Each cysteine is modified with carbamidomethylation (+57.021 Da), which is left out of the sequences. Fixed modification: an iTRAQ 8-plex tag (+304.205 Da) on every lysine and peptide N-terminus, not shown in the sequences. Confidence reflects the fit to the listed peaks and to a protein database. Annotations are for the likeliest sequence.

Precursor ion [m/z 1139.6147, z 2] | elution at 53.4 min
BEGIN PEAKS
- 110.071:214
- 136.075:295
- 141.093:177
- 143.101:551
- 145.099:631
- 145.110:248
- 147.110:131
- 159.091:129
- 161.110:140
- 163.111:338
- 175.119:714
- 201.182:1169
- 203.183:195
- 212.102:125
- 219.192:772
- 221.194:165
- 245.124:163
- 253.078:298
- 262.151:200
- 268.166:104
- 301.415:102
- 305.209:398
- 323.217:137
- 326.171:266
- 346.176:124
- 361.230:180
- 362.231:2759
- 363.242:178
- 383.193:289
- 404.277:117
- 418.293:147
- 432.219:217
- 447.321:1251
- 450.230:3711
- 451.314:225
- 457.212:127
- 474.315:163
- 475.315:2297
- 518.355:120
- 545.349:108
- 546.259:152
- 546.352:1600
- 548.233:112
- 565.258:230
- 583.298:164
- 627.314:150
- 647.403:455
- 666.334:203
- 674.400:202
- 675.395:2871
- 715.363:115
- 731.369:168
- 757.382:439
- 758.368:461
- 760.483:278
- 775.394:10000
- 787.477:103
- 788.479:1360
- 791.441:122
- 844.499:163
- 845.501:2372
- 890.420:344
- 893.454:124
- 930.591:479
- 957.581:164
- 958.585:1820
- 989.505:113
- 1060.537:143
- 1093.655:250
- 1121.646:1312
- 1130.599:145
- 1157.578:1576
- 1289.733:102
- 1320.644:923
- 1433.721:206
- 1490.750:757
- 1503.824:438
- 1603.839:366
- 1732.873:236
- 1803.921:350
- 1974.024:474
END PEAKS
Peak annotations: 175.12 is y1 +R, 262.15 is y2 +S, 450.23 is y4 +ST, 565.26 is y5 +D, 775.39 is y7 +PL, 890.42 is y8 +D, 1060.54 is y10 +AV, 1157.58 is y11 +P, 1320.64 is y12 +Y, 1433.72 is y13 +I, 1490.75 is y14 +G, 1603.84 is y15 +L, 1732.87 is y16 +E, 1803.92 is y17 +A, 362.23 is b1 +G, 475.32 is b2 +I, 546.35 is b3 +A, 675.40 is b4 +E, 788.48 is b5 +L, 845.50 is b6 +G, 958.59 is b7 +I, 1121.65 is b8 +Y, 1289.73 is b10 +PA, 1503.82 is b12 +VD, 245.12 is y2-NH3, 346.18 is y3-NH3, 432.22 is y4-H2O, 548.23 is y5-NH3, 757.38 is y7-H2O, 758.37 is y7-NH3, 893.45 is y17-H2O++, 447.32 is a2, 518.36 is a3, 647.40 is a4, 760.48 is a5, 930.59 is a7, 1093.66 is a8, 1130.60 is prec-H2O++, 268.17 is int. PAV, 326.17 is int. DPL, 383.19 is int. PAVD, 136.08 is immonium Y
First choice: GIAELGIYPAVDPLDSTSR [secure]
Modified residues: only the fixed ones
Calculated monoisotopic mass: 2277.2159 Da
Matched intensity: 82%
From protein: ATP synthase subunit beta (C7M84_013888, A0A3R7SN35)
Location: 197-215
Protein's organism: Penaeus vannamei
Precursor neutral mass: 2277.215 Da

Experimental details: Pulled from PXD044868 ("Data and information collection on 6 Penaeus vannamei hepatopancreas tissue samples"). Sample origin: Penaeus vannamei. Experimental condition: material: hepatopancreas; treatment: white spot syndrome virus infection; time: 12 h post infection. Enzyme used for proteolysis: trypsin. The instrument used was Q Exactive HF.